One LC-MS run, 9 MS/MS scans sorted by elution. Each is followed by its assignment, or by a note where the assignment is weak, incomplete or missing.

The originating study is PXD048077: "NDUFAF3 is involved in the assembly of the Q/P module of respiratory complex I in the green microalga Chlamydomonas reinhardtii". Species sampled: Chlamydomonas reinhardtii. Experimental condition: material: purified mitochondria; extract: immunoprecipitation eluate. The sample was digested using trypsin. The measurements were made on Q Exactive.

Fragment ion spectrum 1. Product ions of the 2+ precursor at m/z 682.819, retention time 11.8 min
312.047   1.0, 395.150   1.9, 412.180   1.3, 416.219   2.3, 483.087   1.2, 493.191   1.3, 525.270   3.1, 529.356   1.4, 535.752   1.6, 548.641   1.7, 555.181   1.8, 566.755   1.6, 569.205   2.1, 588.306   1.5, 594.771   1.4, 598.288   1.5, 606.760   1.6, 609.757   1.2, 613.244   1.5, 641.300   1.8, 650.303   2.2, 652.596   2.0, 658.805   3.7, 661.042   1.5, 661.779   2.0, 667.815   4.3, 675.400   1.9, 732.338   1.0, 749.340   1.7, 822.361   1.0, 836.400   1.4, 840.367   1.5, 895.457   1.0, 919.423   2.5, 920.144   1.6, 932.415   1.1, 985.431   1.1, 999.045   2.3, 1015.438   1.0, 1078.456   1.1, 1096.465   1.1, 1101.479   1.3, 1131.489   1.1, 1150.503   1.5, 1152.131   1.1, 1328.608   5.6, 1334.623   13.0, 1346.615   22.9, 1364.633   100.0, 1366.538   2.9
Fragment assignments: 525.27 y4; 1078.46 y9; 416.22 b4; 840.37 b8; 1131.49 b10; 609.76 b11++; 822.36 b8-H2O; 412.18 b8-NH3++; 985.43 b9-H2O; 1364.63 parent
Matches:
- SKAEAESLYQSK plus an aluminium ion in place of three protons (+23.958 Da), site not determined (possible)

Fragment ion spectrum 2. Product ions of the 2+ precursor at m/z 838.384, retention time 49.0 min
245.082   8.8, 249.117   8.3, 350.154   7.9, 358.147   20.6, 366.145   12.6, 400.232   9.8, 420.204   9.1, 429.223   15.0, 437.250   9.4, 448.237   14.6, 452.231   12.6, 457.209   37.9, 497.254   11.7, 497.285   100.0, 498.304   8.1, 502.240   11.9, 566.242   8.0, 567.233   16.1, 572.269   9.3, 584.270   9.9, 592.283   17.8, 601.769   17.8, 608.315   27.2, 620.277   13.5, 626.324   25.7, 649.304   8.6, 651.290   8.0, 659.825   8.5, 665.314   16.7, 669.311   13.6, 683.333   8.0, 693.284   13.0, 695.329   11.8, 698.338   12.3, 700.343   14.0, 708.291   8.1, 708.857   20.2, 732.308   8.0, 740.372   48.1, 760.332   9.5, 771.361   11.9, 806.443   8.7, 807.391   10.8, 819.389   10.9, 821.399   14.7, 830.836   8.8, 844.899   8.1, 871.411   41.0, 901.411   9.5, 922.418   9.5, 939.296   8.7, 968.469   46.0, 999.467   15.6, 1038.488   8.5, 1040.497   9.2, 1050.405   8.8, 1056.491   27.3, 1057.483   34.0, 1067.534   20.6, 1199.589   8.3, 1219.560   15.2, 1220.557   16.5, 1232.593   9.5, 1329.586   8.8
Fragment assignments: 400.23 y4; 497.29 y5; 626.32 y6; 740.37 y7; 871.41 y8; 999.47 y9; 1056.49 y10; 1219.56 y11; 659.83 y12++; 358.15 b3; 457.21 b4; 620.28 b5; 608.32 y6-H2O; 1038.49 y10-H2O; 601.77 y11-NH3++; 592.28 a5; 1220.56 y11 13C
Matches:
- C[Pyro-carbamidomethyl]TLVYGQMNEPPGAR (likely)

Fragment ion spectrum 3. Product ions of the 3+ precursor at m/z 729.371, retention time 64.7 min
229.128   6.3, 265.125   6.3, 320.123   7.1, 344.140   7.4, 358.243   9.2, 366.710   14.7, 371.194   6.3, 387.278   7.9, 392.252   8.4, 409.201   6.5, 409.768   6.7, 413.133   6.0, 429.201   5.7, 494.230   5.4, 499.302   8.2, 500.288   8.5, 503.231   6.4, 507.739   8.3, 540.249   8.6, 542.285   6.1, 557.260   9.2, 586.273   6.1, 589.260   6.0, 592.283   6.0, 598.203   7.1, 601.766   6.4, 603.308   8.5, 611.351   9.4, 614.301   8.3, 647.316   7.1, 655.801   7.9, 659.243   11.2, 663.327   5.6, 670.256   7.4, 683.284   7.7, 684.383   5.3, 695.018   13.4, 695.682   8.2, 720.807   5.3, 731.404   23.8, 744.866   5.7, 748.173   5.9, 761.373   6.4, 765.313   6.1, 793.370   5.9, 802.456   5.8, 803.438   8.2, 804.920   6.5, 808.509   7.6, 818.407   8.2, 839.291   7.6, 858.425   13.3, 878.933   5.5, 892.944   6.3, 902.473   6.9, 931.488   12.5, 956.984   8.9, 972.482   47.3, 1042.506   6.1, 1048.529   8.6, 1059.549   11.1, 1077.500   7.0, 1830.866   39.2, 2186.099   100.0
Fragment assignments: 603.31 y5; 731.40 y6; 931.49 y8; 1059.55 y9; 858.43 y15++; 1830.87 y16; 972.48 y17++; 507.74 b9++; 229.13 y2-NH3; 1042.51 y9-NH3; 2186.10 parent; 371.19 int. LQQ[Deamidated]; 429.20 int. LEDA
Matches:
- NKLN[Deamidated]DLEDALQQ[Deamidated]AKEDLAR (probable)
Theoretical neutral mass: 2185.0863 Da
Protein's organism: Homo sapiens

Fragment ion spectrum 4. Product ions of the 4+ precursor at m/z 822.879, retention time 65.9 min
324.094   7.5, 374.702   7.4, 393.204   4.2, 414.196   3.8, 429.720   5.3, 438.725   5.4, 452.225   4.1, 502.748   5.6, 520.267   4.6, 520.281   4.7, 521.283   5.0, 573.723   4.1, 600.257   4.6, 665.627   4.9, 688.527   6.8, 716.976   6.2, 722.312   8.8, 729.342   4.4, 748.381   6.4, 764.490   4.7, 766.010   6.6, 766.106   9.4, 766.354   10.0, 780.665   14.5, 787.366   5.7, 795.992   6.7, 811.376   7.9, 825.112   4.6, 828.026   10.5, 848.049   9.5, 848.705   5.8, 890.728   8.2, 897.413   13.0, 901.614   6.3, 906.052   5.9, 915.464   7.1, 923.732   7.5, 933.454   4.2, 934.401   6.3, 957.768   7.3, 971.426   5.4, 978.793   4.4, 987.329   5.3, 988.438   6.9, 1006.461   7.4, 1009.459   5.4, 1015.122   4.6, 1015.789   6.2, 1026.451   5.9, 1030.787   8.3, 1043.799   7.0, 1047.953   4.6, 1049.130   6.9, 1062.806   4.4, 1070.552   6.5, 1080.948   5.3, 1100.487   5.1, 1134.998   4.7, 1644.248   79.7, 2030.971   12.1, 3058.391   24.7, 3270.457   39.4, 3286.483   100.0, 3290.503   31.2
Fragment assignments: 520.27 y5; 748.38 y7; 374.70 y7++; 438.73 y8++; 933.45 y9; 2030.97 y19; 600.26 b5; 1047.95 b17++; 1135.00 b19++; 429.72 y8-H2O++; 915.46 y9-H2O
Matches:
- DIENQYETQITQIEHEVSSSGQEVQSSAK plus an aluminium ion in place of three protons (+23.958 Da), site not determined (possible)

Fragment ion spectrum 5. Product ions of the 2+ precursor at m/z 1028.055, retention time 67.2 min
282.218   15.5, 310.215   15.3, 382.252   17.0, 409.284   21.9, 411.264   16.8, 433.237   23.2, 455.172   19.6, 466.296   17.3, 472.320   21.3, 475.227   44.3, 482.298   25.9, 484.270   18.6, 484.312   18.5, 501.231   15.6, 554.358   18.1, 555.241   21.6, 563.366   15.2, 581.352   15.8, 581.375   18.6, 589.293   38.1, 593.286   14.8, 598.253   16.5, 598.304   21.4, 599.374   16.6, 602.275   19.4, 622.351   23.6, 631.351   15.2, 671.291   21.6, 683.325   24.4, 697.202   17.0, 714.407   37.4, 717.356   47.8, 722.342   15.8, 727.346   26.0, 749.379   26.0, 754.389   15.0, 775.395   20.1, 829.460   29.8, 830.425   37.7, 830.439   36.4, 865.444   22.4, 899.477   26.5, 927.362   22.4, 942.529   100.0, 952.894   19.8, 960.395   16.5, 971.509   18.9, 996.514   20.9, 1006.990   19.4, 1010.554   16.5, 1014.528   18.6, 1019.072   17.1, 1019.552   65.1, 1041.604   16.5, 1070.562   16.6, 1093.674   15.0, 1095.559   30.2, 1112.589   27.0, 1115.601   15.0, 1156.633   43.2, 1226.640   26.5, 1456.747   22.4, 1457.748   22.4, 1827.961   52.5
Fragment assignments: 589.29 y5; 717.36 y6; 830.44 y7; 1156.63 y10; 1456.75 y13; 971.51 y18++; 599.37 b6; 714.41 b7; 899.48 b9; 1112.59 b11; 310.22 b3-H2O; 482.30 b5-H2O; 581.38 b6-H2O; 996.51 b10-NH3; 1095.56 b11-NH3; 1019.07 parent-H2O++; 1019.55 parent-NH3++; 1457.75 y13 13C
Matches:
- ILTATVDNANVLLQIDN[Deamidated]AR (unlikely)
- ILTATVDNANVLLQ[Deamidated]IDNAR (unlikely)
The peaks do not settle the modification site.

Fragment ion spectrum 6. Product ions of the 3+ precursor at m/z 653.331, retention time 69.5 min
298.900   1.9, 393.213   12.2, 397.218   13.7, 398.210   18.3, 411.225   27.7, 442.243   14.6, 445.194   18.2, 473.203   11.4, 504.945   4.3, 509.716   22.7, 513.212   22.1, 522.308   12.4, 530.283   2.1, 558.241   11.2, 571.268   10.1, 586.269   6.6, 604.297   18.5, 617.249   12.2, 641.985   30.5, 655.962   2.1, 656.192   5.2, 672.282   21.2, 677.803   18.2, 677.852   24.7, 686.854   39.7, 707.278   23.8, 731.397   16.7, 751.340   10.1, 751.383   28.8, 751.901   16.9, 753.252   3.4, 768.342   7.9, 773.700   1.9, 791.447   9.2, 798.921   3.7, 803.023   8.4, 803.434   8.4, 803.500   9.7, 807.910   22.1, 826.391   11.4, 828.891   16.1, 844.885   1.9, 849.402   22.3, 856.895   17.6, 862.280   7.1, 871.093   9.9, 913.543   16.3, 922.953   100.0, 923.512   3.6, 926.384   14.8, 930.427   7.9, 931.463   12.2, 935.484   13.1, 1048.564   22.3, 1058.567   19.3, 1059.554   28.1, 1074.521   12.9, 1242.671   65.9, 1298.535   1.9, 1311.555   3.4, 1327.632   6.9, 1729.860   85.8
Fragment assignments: 731.40 y6; 1059.55 y9; 530.28 y9++; 686.85 y12++; 751.38 y13++; 807.91 y14++; 1729.86 y15; 922.95 y16++; 586.27 b5; 393.21 y7-NH3++; 677.85 y12-H2O++; 798.92 y14-H2O++; 768.34 b7-H2O
Matches:
- LN[Deamidated]DLEEALQQ[Deamidated]AKEDLAR (possible)
- LN[Deamidated]DLEEALQ[Deamidated]QAKEDLAR (unlikely)
The peaks do not settle the modification site.

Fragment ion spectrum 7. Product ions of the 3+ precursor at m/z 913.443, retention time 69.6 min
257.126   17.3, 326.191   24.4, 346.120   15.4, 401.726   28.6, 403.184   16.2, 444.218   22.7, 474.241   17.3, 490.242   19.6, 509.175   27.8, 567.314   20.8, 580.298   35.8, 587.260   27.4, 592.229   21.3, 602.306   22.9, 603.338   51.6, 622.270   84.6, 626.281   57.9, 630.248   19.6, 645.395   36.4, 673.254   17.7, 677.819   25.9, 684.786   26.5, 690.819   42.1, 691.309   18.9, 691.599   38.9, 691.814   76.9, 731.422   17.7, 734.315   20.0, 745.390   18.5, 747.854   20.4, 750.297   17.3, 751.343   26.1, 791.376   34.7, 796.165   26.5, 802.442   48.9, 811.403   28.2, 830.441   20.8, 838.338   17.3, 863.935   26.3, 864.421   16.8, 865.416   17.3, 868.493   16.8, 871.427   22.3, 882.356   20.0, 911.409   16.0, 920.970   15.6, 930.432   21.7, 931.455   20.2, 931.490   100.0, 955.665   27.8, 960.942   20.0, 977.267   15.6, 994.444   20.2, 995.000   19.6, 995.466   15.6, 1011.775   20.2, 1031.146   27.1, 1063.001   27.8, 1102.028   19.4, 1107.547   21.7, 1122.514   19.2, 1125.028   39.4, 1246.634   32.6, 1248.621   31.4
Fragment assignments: 603.34 y5; 802.44 y7; 401.73 y7++; 931.49 y8; 580.30 y10++; 1246.63 y11; 995.00 y17++; 509.18 b4; 622.27 b5; 994.44 b8; 1122.51 b9; 863.94 y15-H2O++; 864.42 y15-NH3++; 920.97 y16-NH3++; 346.12 int. C[Carbamidomethyl]GQ
Matches:
- YC[Carbamidomethyl]GQLQMIQEQISN[Deamidated]LEAQITDVR (likely)

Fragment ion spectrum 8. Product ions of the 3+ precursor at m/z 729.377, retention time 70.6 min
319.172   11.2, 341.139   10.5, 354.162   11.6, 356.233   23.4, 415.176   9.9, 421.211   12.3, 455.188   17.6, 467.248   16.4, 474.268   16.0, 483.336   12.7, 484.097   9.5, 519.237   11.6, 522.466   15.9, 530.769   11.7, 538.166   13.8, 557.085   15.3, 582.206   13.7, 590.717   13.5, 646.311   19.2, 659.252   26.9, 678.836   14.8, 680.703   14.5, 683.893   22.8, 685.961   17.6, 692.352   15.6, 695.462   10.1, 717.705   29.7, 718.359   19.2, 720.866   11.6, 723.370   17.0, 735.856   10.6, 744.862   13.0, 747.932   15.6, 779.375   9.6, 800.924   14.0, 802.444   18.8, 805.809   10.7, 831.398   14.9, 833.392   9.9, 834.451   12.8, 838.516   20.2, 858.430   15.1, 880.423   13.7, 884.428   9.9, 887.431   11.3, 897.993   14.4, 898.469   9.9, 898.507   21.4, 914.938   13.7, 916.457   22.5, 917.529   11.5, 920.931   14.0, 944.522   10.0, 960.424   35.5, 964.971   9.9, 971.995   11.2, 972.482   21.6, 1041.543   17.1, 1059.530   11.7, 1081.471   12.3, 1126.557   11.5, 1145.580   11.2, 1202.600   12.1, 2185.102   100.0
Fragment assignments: 474.27 y4; 802.44 y7; 1059.53 y9; 800.92 y14++; 858.43 y15++; 972.00 y17++; 356.23 b3; 1126.56 b10; 692.35 b12++; 1041.54 y9-H2O; 735.86 y13-NH3++; 723.37 parent-NH3+++
Matches:
- NKLNDLEDALQ[Deamidated]QAKEDLAR as its M+1 isotope (possible)
- NKLN[Deamidated]DLEDALQQ[Deamidated]AKEDLAR (unlikely)

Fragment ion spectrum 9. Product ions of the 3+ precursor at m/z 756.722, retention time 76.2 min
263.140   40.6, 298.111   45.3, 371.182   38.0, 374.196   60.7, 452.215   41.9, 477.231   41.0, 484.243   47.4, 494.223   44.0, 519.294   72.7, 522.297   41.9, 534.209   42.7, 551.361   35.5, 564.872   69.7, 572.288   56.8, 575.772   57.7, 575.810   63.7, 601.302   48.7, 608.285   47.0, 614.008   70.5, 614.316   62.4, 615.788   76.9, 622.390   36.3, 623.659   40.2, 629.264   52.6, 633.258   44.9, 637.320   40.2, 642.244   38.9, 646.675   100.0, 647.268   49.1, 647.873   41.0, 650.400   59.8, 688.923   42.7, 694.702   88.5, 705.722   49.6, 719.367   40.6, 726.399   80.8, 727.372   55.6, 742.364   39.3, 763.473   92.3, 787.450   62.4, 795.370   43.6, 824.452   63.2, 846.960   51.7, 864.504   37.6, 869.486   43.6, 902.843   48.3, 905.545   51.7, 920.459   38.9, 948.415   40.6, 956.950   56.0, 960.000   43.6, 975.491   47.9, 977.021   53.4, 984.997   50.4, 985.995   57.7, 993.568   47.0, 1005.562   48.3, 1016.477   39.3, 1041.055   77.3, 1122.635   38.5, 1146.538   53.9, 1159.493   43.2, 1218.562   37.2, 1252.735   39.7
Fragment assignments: 551.36 y4; 622.39 y5; 864.50 y7; 993.57 y8; 726.40 y12++; 846.96 y14++; 920.46 y15++; 985.00 y16++; 1146.54 b10
Matches:
- ADLEM[Oxidation]QIESLT[Formyl]EELAYLKK (unlikely)
- ADLEM[Oxidation]QIES[Formyl]LTEELAYLKK (unlikely)
The peaks do not settle the modification site.